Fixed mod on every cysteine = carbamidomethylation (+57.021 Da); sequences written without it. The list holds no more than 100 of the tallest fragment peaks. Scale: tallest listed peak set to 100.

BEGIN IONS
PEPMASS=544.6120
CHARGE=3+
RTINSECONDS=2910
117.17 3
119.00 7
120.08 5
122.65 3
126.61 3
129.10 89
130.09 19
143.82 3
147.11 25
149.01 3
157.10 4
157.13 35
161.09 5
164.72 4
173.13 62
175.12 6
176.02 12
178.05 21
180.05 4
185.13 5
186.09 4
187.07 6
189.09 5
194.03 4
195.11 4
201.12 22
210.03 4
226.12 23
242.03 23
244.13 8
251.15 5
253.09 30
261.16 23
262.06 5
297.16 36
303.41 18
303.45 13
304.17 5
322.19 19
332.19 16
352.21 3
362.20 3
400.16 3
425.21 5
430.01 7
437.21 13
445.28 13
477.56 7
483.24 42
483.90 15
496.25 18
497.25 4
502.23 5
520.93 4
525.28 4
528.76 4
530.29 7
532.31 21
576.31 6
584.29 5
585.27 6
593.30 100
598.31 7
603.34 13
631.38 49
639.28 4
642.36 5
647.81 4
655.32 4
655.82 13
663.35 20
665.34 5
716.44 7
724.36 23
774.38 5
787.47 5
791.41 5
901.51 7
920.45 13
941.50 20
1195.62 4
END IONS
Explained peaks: y1 +K at 147.11; y2 +N at 261.16; y3 +A at 332.19; y4 +L at 445.28; y5 +M at 576.31; y6 +S at 663.35; y7 +Q at 791.41; y8 +E at 920.45; y10 +FK at 1195.62; y10^2 at 598.31; y11^2 +D at 655.82; y12^2 +H at 724.36; y12^3 at 483.24; y13^3 +L at 520.93; b2 +AL at 185.13; b3 +H at 322.19; b4 +D at 437.21; b5 +F at 584.29; b9^2 at 528.76; y1-H2O at 129.10; y1-NH3 at 130.09; y2-NH3 at 244.13; y7-NH3 at 774.38; b3-H2O at 304.17; b10-H2O^2 at 585.27; a2 at 157.13; HDF internal at 400.16; immonium F at 120.08
Peptide call: ALHDFKEQSMLANK
Confidence: very strong
Mods: none
Molecular formula: C71H114N20O22S
Theoretical neutral mass: 1630.8137 Da
Precursor mass error: +0.3 ppm
Matched intensity: 40%
Precursor neutral mass: 1630.814 Da
Residues the ladder does not order: none

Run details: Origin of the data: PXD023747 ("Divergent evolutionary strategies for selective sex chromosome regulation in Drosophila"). The sample analysed here came from Drosophila virilis. FLAG pull-down; on-bead trypsin digestion, reduction, alkylation, desalting; Ultimate 3000 nanoLC, 15 cm ReproSil C18-AQ column, 50-min acetonitrile gradient; Q Exactive HF, data-dependent top-10 acquisition, label-free. Cleavage enzyme: trypsin. Measured on Q Exactive HF (HCD).